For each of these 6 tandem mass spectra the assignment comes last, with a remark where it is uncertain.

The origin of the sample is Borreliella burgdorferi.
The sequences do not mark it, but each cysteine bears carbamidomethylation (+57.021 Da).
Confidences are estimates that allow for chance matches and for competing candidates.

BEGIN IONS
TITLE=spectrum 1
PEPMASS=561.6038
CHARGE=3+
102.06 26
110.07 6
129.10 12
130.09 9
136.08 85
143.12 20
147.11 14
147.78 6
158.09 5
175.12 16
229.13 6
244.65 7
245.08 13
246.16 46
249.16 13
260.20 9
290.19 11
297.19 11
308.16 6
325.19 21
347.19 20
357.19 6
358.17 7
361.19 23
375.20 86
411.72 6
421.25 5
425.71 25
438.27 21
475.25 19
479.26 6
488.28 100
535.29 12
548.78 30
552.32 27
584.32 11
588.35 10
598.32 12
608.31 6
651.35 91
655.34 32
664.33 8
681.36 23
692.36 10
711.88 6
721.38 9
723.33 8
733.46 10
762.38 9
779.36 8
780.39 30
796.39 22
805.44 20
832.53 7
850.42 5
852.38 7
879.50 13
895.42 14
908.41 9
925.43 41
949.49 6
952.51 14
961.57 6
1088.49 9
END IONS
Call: [Acetyl]-M[Oxidation]QLLNEDEYIEAR selected as M+1
Chance of being right: 85%
Alternatives: something else (15%)
Modifications: acetylation on the N-terminus and oxidation on M1
Explained intensity: 46%
Assignments: 175.12 is y1+ | 246.16 is y2+ | 375.20 is y3+ | 488.28 is y4+ | 244.65 is y4++ | 651.35 is y5+ | 780.39 is y6+ | 895.42 is y7+ | 158.09 is y1-NH3+ | 229.13 is y2-NH3+ | 357.19 is y3-H2O+ | 358.17 is y3-NH3+ | 762.38 is y6-H2O+ | 245.08 is int(ED) | 102.06 is Imm-E | 136.08 is Imm-Y

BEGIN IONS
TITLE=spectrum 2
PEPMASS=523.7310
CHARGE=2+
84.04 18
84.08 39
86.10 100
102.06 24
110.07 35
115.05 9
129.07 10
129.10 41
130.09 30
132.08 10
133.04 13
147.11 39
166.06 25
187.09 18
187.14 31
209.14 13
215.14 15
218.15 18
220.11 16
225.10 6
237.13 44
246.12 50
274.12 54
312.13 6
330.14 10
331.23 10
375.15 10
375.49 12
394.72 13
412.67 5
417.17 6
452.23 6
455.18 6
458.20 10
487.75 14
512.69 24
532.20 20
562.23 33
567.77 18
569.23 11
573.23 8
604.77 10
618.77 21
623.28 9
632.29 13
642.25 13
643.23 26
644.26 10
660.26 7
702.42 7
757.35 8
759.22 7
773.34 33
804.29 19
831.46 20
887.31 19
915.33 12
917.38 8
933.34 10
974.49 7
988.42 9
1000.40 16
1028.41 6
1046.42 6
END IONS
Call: SWIQN[Deamidated]SHSS
Chance of being right: 99%
Alternatives: none
Modifications: deamidation on N5
Precursor mass error: +0.9 ppm
Explained intensity: 32%
Assignments: 330.14 is y3+ | 417.17 is y4+ | 532.20 is y5+ | 660.26 is y6+ | 773.34 is y7+ | 274.12 is b2+ | 312.13 is y3-H2O+ | 642.25 is y6-H2O+ | 643.23 is y6-NH3+ | 246.12 is a2+ | 84.04 is Imm-Q-NH3 | 86.10 is Imm-L/I | 110.07 is Imm-H

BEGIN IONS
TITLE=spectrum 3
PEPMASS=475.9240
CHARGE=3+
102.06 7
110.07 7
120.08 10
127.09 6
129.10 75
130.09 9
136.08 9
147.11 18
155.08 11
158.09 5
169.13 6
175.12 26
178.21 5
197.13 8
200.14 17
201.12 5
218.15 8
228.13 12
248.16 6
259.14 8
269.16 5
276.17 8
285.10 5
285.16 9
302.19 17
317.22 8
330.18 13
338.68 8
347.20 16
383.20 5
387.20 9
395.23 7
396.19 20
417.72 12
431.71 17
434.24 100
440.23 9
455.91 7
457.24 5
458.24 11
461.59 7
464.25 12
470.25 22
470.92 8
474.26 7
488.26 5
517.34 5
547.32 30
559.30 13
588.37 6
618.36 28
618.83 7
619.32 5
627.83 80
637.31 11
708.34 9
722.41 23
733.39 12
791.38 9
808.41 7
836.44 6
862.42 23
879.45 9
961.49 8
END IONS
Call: no peptide assigned

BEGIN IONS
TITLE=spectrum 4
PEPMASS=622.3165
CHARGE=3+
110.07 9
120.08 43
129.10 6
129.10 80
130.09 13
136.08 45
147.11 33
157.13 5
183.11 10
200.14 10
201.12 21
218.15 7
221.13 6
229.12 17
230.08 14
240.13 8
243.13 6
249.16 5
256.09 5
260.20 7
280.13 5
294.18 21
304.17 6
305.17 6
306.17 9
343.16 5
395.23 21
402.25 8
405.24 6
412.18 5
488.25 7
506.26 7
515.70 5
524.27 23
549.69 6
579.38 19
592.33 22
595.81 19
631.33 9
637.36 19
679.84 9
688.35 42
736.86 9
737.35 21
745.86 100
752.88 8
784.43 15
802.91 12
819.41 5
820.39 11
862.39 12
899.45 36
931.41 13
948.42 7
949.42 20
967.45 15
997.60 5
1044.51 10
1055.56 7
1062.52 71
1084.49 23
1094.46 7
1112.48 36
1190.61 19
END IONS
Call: none found

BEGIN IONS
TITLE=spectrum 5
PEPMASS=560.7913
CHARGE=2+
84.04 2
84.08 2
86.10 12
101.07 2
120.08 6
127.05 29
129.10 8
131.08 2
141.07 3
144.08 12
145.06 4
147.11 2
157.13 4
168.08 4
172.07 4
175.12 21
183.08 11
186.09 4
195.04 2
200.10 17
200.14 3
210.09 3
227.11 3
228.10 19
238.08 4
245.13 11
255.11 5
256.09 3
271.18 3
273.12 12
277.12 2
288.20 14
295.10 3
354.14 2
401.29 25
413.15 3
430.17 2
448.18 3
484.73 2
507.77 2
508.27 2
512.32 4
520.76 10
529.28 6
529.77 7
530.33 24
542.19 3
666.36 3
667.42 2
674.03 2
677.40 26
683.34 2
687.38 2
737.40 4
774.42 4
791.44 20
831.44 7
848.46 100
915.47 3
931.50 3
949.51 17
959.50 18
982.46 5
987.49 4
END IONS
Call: [Acetyl]-VN[Deamidated]GNYEIIR
Chance of being right: 45%
Alternatives: [Acetyl]-VNGNYEIIR selected as M+1 (40%); something else (15%)
Assignments (top candidate): 175.12 is y1+ | 288.20 is y2+ | 401.29 is y3+ | 530.33 is y4+ | 271.18 is y2-NH3+ | 512.32 is y4-H2O+ | 84.04 is Imm-E-H2O | 86.10 is Imm-L/I

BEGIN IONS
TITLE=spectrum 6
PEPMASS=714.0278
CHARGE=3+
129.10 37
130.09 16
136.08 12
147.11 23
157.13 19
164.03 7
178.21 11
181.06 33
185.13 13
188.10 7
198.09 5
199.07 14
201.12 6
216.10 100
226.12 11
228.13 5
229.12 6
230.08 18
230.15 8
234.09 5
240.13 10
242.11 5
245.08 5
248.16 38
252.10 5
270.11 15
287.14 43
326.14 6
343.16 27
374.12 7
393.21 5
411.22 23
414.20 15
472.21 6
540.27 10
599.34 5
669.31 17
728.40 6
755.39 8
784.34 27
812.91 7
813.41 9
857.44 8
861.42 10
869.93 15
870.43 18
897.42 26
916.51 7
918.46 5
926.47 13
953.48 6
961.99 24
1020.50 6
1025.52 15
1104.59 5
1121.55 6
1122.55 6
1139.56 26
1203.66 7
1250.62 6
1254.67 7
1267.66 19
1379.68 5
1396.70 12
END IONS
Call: unknown